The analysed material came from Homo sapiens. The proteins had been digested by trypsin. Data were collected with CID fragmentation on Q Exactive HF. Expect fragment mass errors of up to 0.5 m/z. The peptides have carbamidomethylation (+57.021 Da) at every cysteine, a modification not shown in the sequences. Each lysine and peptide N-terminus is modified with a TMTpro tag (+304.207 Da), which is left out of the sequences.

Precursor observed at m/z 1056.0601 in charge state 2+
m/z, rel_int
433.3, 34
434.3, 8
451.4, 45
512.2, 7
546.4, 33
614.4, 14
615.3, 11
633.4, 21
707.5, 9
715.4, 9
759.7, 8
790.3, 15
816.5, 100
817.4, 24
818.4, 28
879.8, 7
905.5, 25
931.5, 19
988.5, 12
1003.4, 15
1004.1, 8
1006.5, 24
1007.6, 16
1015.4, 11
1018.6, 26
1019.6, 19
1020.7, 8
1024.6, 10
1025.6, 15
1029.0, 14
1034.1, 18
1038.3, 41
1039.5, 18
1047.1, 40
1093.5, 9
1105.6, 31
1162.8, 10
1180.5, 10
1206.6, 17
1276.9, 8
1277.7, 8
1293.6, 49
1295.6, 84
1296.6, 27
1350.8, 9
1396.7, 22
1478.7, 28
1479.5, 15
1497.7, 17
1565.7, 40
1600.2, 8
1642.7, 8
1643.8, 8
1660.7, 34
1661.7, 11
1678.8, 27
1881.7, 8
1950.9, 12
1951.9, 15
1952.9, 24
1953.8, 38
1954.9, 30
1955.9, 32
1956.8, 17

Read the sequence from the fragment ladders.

The precursor's neutral mass is 2110.106 Da, given m/z 1056.0601 and charge 2+.

The y ladder begins at 19.018 (water plus a proton) and is read from the C-terminus:
y1 451.4: +432.4 = K(+304.21)
y2 614.4: +163.0 = Y
y3 715.4: +101.0 = T
y4 816.5: +101.1 = T
y5 931.5: +115.0 = D
y6 1018.6: +87.1 = S
y7 1105.6: +87.0 = S
y8 1206.6: +101.0 = T
y9 1293.6: +87.0 = S
y11 1478.7: +185.1 = a gap that may be A + N, or G + Q (this step gives no order)
y12 1565.7: +87.0 = S
y13 1678.8: +113.1 = L/I
From the last y ion to the whole peptide (MH+): 432.3 = Q with the terminal +304.21

b series, read from the N-terminus, beginning at a proton (1.007):
b1 433.3: +432.3 = Q with the terminal +304.21
b2 546.4: +113.1 = L/I
b3 633.4: +87.0 = S
b5 818.4: +185.0 = a gap that may be A + N, or G + Q (this step gives no order)
b6 905.5: +87.1 = S
b7 1006.5: +101.0 = T
b8 1093.5: +87.0 = S
b9 1180.5: +87.0 = S
b10 1295.6: +115.1 = D
b11 1396.7: +101.1 = T
b12 1497.7: +101.0 = T
b13 1660.7: +163.0 = Y
Going from the last b ion to the whole peptide (MH+ minus water): 432.4 = K(+304.21)

Reading, N- to C-terminus: QLS(185.0 Da)STSSDTTYK (unresolved stretches are given as masses). Any L could be I.

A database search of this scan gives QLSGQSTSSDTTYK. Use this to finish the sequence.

- GQ: calculated 185.080, observed 185.0
The peptide's calculated mass is 2110.104 Da.

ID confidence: 0.99
Assignments: 433.3 [b1], 451.4 [y1], 546.4 [b2], 614.4 [y2], 633.4 [b3], 715.4 [y3], 816.5 [y4], 817.4 [y4 isotope], 818.4 [b5], 905.5 [b6], 931.5 [y5], 988.5 [b7-H2O], 1006.5 [b7], 1007.6 [b7 isotope], 1018.6 [y6], 1019.6 [y6 isotope], 1047.1 [precursor-H2O++], 1093.5 [b8], 1105.6 [y7], 1180.5 [b9], 1206.6 [y8], 1277.7 [b10-H2O], 1293.6 [y9], 1295.6 [b10], 1296.6 [b10 isotope], 1396.7 [b11], 1478.7 [y11], 1479.5 [y11 isotope], 1497.7 [b12], 1565.7 [y12], 1660.7 [b13], 1661.7 [b13 isotope], 1678.8 [y13]